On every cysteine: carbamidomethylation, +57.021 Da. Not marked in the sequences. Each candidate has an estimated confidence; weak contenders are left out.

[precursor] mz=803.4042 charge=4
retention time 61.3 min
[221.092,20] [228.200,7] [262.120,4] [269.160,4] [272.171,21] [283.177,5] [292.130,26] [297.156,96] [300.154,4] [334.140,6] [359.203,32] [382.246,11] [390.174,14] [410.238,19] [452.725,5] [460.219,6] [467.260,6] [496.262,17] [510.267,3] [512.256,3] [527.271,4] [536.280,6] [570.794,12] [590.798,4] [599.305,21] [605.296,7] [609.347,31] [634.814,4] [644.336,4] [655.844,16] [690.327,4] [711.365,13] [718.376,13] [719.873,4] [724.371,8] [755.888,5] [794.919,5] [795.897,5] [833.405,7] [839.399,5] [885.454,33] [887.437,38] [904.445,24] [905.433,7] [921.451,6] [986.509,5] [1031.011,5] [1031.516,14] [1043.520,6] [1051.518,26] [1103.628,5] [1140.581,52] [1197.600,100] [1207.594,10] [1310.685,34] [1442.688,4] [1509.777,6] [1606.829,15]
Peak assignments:
272.171 → y2 +PR
359.203 → y3 +S
496.262 → y4 +H
609.347 → y5 +I
724.371 → y6 +D
887.437 → y7 +Y
986.509 → y8 +V
1043.520 → y9 +G
1140.581 → y10 +P
570.794 → y10++
1197.600 → y11 +G
599.305 → y11++
1310.685 → y12 +I
655.844 → y12++
719.873 → y13++ +Q
1509.777 → y14 +A
1606.829 → y15 +P
536.280 → y15+++
885.454 → y16++ +Y
1031.011 → y19++ +GYA
605.296 → b5
718.376 → b6 +L
833.405 → b7 +D
904.445 → b8 +A
452.725 → b8++
1051.518 → b9 +F
1207.594 → b11 +VG
590.798 → y11-NH3++
711.365 → y13-NH3++
794.919 → y15-H2O++
221.092 → int(GY)
292.130 → int(GYA)
297.156 → int(PAQ)
300.154 → int(LDA)
334.140 → int(DAF)
410.238 → int(PAQI)
460.219 → int(YPAQ)
467.260 → int(PAQIG)
Possible sequences:
#1 SKM[+15.9949]ELLDAFVGYAYPAQIGPGVYDIHSPR	99%
Mods: oxidation on M3 | Formula: C147H220N36O43S | Monoisotopic mass: 3209.5856 Da | Precursor error: +0.7 ppm | Bonds covered: 22 of 28 | Organism: Caulobacter vibrioides | Measured neutral mass: 3209.588 Da

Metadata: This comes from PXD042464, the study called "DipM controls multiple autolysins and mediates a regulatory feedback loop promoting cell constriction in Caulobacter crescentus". Taxon: Caulobacter vibrioides. The protease used was trypsin. MS/MS on Q Exactive Plus, fragmentation by HCD.